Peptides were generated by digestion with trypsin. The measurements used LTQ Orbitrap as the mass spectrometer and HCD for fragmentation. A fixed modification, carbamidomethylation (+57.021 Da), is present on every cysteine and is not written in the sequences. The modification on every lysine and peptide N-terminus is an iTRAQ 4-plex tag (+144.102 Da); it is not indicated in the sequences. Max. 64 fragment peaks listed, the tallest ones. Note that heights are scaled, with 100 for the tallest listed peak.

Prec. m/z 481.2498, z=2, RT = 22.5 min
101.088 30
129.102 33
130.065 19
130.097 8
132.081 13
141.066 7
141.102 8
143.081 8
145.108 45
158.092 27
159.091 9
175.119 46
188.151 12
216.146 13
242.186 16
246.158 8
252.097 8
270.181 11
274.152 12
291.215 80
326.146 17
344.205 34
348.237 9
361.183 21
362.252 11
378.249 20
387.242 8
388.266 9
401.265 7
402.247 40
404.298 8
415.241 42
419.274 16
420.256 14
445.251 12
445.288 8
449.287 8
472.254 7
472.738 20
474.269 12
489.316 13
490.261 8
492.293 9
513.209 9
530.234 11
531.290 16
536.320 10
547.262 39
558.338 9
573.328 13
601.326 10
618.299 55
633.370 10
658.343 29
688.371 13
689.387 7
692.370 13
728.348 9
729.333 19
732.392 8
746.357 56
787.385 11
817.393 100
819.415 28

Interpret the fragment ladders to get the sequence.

Precursor record: m/z 481.2498 | charge 2+ | neutral mass 960.485 Da.

y series, read from the C-terminus, beginning at water plus a proton (19.018):
y1 175.119: +156.101 = R
y(n) 361.183: +186.064 = a mass that would fit W, or A + D, or E + G
y(n) 547.262: +186.079 = W
y(n) 618.299: +71.037 = A
y(n) 746.357: +128.058 = Q
MH+ exceeds the last y ion by 215.14, corresponding to A with the terminal +144.10

b ladder as read from the N-terminus, with a proton (1.007) as the base:
b1 216.146: +215.139 = A with the terminal +144.10
b2 344.205: +128.059 = Q
b3 415.241: +71.036 = A
b4 601.326: +186.085 = W
b5 658.343: +57.017 = G
b6 787.385: +129.042 = E
Gap between the last b ion and the whole peptide (MH+, less water): 156.10 = R

The peptide matched here is AQAWGER; its mass is calculated as 960.490 Da.

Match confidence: confident
Peak annotations:
* 145.108 = whole tag
* 158.092 = y1-NH3
* 159.091 = Imm-W
* 175.119 = y1
* 188.151 = a1
* 216.146 = b1
* 344.205 = b2
* 361.183 = y3
* 415.241 = b3
* 472.738 = p-NH3++
* 530.234 = y4-NH3
* 547.262 = y4
* 573.328 = a4
* 601.326 = b4
* 618.299 = y5
* 658.343 = b5
* 728.348 = y6-H2O
* 729.333 = y6-NH3
* 746.357 = y6
* 787.385 = b6